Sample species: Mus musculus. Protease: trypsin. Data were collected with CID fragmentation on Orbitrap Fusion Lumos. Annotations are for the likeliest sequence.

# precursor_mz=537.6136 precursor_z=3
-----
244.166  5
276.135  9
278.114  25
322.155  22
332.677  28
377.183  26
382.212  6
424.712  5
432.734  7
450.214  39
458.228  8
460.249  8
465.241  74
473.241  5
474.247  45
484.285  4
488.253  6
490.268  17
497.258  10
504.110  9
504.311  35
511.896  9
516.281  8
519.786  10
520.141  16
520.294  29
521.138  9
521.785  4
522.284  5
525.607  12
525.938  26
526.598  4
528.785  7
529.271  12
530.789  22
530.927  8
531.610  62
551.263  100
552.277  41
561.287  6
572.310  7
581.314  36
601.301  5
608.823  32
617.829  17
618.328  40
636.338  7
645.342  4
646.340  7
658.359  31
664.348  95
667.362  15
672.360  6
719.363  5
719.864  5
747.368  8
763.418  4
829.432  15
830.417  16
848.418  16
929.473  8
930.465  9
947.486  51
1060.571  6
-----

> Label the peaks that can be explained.
322.155: y2, 450.214: y3, 551.263: y4, 276.135: y4++, 664.348: y5, 332.677: y5++, 763.418: y6, 382.212: y6++, 432.734: y7++, 497.258: y8++, 561.287: y10++, 617.829: y11++, 667.362: y12++, 278.114: b2, 377.183: b3, 490.268: b4, 618.328: b6, 747.368: b7, 848.418: b8, 947.486: b9, 1060.571: b10, 646.340: y5-H2O, 488.253: y8-H2O++, 552.277: y10-H2O++, 608.823: y11-H2O++, 658.359: y12-H2O++, 473.241: b4-NH3, 601.301: b6-NH3, 929.473: b9-H2O, 930.465: b9-NH3, 516.281: p-CH4SO+++, 531.610: p-H2O+++

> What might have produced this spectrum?
YNVLGAETVLTQM[Oxidation]R
Match confidence: 99%

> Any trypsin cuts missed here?
None present.

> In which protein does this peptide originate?
Heterogeneous nuclear ribonucleoprotein U-like protein 2 (Hnrnpul2, Q00PI9), residues 479 to 492.

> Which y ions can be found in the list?
y2, y3, y4, y5, y6, y7, y8, y10, y11 and y12.